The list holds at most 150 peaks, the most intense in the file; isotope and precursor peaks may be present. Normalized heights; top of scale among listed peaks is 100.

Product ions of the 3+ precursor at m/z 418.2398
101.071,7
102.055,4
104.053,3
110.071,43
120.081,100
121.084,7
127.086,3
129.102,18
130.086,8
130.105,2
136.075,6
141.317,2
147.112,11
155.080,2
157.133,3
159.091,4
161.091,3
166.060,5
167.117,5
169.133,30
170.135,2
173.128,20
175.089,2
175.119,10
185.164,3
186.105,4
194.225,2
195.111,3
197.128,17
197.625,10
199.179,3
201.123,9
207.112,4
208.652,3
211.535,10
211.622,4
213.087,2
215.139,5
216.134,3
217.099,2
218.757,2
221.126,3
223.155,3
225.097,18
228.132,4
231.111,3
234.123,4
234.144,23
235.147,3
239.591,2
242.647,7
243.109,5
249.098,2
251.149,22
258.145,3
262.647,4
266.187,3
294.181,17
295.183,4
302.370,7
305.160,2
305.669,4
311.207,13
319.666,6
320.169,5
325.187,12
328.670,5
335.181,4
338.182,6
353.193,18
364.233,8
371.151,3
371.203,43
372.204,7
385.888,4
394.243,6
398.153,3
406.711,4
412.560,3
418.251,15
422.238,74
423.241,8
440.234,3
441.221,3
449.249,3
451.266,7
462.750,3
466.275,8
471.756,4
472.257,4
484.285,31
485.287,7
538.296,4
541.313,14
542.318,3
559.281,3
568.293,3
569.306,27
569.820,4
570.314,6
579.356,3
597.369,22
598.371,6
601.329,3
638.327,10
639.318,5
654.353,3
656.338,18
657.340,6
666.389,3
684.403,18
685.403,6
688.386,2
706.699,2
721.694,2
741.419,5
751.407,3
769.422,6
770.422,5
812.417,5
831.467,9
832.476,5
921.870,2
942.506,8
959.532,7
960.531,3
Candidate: PPVQFSLLHSK
How sure: 0.99
Modified residues: none
Elemental formula: C59H93N15O15
Calculated mass: 1251.6976 Da
Precursor mass error: +0.0 ppm
Bonds covered: 10 of 10
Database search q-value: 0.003
Observed mass: 1251.698 Da
Termini: one end was not made by the enzyme
Order taken from the database: none
Assigned peaks: imm. Q 101.071, imm. H 110.071, imm. F 120.081, imm. F iso1 121.084, y1-H2O+ 129.102, y1-NH3+ 130.086, y1-H2O+ iso1 130.105, y1+ 147.112, a2+ 167.117, internal PV-CO 169.133, internal PV-CO iso1 170.135, internal SL-CO 173.128, y3++ 186.105, b2+ 195.111, internal PV 197.128, internal SL 201.123, y2-H2O+ 216.134, internal LH-CO 223.155, internal HS 225.097, internal VQ 228.132, y2+ 234.144, y2+ iso1 235.147, y4++ 242.647, internal LH 251.149, a3+ 266.187, b3+ 294.181, b3+ iso1 295.183, internal LHS-H2O 320.169, internal PVQ 325.187, internal LHS 338.182, y3-H2O+ 353.193, internal LLH 364.233, y3+ 371.203, y3+ iso1 372.204, y10+++ 385.888, a4+ 394.243, precursor-NH3+++ 412.560, b4+ 422.238, b4+ iso1 423.241, internal SLLH 451.266, y4-H2O+ 466.275, y8-NH3++ 471.756, internal PVQF 472.257, y4+ 484.285, y4+ iso1 485.287, a5+ 541.313, a5+ iso1 542.318, internal PVQFS 559.281, b5+ 569.306, y10-NH3++ 569.820, y10-NH3++ iso1 570.314, y5-H2O+ 579.356, y5+ 597.369, y5+ iso1 598.371, b6-H2O+ 638.327, b6-NH3+ 639.318, b6+ 656.338, b6+ iso1 657.340, y6-H2O+ 666.389, y6+ 684.403, y6+ iso1 685.403, a7+ 741.419, b7-H2O+ 751.407, b7+ 769.422, b7+ iso1 770.422, y7+ 831.467, y7+ iso1 832.476, y8-NH3+ 942.506, y8+ 959.532, y8+ iso1 960.531

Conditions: Species in the dataset: Mus musculus and Rattus norvegicus. Sample details: material: brain membrane fraction; treatment: none (input membranes); method: Q Exactive HF-X, HCD top25. The digestion used trypsin. The fragmentation method was HCD.